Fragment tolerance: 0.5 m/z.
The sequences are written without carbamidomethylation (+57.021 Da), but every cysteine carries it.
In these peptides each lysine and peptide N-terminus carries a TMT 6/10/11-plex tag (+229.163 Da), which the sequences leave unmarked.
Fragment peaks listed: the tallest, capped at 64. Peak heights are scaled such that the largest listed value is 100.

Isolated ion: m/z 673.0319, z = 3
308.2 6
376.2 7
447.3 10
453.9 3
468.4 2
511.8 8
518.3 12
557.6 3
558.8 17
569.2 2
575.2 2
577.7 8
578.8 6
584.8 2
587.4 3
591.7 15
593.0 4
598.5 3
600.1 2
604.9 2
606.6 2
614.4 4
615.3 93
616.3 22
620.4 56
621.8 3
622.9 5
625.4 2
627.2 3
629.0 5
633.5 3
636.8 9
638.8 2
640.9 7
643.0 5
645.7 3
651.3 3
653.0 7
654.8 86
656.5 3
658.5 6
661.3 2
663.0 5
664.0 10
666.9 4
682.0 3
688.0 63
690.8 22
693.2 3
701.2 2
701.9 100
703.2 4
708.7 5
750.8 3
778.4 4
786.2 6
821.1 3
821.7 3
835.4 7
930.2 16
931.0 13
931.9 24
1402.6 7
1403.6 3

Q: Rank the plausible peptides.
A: KTCSSCGYPAAK
P(correct): 0.99

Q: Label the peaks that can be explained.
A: 308.2 is y4++, 376.2 is y1, 447.3 is y2, 511.8 is b5++, 518.3 is y3, 587.4 is b1, 591.7 is b6++, 615.3 is y4, 616.3 is y4 M+1, 620.4 is b7++, 701.9 is b8++, 778.4 is y5, 835.4 is y6, 1402.6 is b8, 1403.6 is b8 M+1

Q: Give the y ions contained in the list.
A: y1, y2, y3, y4, y5 and y6.

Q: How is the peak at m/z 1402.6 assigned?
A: m/z 1402.6 is identified as b8, representing the first 8 residues (KTCSSCGY), charge 1+.

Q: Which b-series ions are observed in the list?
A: b1, b5, b6, b7 and b8.

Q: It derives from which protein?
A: Large ribosomal subunit protein eL37A (RPL37A, P49166), residues 32 to 43.